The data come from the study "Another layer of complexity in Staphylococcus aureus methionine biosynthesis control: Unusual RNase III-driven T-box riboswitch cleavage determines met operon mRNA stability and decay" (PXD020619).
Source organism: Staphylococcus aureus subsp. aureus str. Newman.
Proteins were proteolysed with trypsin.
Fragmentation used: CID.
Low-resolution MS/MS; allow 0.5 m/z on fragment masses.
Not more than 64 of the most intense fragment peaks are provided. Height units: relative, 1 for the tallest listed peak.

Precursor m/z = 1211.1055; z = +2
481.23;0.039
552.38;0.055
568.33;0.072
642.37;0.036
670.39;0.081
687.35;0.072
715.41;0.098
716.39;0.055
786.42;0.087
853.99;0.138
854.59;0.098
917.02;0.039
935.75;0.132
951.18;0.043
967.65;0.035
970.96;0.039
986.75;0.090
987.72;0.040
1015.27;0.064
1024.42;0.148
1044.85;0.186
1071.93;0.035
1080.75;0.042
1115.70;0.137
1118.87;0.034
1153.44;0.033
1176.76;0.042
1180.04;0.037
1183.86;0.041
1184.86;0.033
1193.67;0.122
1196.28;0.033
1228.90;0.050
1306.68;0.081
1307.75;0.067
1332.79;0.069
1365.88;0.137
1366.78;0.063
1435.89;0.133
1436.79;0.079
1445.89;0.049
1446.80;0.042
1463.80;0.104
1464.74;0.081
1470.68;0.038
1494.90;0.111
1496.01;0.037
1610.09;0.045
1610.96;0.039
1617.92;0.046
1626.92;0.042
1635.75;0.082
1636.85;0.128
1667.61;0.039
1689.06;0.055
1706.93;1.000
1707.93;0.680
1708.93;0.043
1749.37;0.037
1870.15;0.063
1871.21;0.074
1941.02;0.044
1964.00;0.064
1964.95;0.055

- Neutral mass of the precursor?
  2420.196 Da, calculated as (m/z − 1.00728) × 2.

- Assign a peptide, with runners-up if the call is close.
  WFFAYPDEHIETVNTLTIPK [0.99]

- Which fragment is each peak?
  786.42 -> y7+; 986.75 -> y9+; 1115.70 -> y10+; 1228.90 -> y11+; 1365.88 -> y12+; 1494.90 -> y13+; 1706.93 -> y15+; 853.99 -> y15++; 1870.15 -> y16+; 935.75 -> y16++; 1941.02 -> y17+; 1044.85 -> y18++; 481.23 -> b3+; 552.38 -> b4+; 715.41 -> b5+; 1193.67 -> b9+; 1306.68 -> b10+; 1435.89 -> b11+; 1635.75 -> b13+; 1964.00 -> b16+; 1689.06 -> y15-H2O+; 1617.92 -> b13-H2O+; 687.35 -> a5+; 716.39 -> b5+ isotope; 987.72 -> y9+ isotope; 1307.75 -> b10+ isotope; 1366.78 -> y12+ isotope; 1436.79 -> b11+ isotope; 1496.01 -> y13+ isotope; 1707.93 -> y15+ isotope; 1871.21 -> y16+ isotope; 1964.95 -> b16+ isotope

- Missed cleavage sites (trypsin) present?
  No.

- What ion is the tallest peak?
  The peak at m/z 1706.93 is y15+: the last 15 residues (PDEHIETVNTLTIPK), charge 1+.

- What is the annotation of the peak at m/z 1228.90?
  m/z 1228.90 represents y11+, namely the last 11 residues (IETVNTLTIPK), charge 1+.

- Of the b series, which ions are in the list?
  b3, b4, b5, b9, b10, b11, b13 and b16.